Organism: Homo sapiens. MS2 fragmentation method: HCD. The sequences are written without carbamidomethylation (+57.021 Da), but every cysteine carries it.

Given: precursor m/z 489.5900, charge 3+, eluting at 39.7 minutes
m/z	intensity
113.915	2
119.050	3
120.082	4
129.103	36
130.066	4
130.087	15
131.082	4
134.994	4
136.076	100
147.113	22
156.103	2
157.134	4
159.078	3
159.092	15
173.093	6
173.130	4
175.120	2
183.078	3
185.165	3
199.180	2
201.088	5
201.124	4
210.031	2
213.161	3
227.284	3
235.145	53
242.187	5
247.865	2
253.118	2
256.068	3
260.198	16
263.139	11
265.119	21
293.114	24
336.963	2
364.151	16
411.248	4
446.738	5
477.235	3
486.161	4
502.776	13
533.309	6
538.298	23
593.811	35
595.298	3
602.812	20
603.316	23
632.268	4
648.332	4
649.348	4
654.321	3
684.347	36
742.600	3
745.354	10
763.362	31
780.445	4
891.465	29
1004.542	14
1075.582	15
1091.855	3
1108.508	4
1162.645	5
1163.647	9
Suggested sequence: VYEALKDDSWLK [99%]
Precursor mass error: +2.0 ppm; Taxon: Homo sapiens; Neutral mass: 1465.748 Da; Stretches of unproven order: S9-W10
Annotation: 136.076: immonium Y; 235.145: a2; 684.347: y11++; 129.103: y1-H2O; 593.811: y10-H2O++; 763.362: y6; 891.465: y7; 293.114: int YE; 538.298: y9++; 603.316: y10++ iso1; 147.113: y1; 265.119: int YE-CO; 602.812: y10++; 364.151: int YEA; 260.198: y2; 159.092: immonium W; 130.087: y1-NH3; 1075.582: y9; 1004.542: y8; 502.776: y8++; 263.139: b2; 745.354: y6-H2O; 533.309: y4; 173.093: int EA-CO; 201.088: int EA; 242.187: y2-H2O; 648.332: y5; 477.235: int YEAL; 183.078: int EA-H2O